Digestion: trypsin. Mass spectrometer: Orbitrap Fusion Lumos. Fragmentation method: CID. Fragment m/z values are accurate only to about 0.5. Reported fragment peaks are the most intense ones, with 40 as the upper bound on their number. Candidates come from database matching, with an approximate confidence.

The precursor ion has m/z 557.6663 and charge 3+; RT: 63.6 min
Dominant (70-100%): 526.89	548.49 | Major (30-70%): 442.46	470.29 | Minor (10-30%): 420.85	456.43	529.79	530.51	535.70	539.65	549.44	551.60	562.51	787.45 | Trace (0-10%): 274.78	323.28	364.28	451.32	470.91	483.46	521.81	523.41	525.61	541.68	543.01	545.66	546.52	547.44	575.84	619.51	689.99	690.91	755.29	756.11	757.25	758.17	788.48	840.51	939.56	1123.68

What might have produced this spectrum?
(+304.21)-QM(+15.99)IM(+15.99)VLAPK(+304.21)
How sure: very high

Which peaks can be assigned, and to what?
y1 (451.32), y2 (548.49), y2²⁺ (274.78), y3 (619.51), y7²⁺ (546.52), b4 (840.51), b4²⁺ (420.85), b5 (939.56), b5²⁺ (470.29), b6²⁺ (526.89), b7 (1123.68), b7²⁺ (562.51), y2-H2O (530.51), y2 M+1 (549.44)

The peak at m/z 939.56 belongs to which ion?
Identity of m/z 939.56: b5 - the first 5 residues (QMIMV), charge 1+.

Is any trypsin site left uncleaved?
Missed cleavages: none.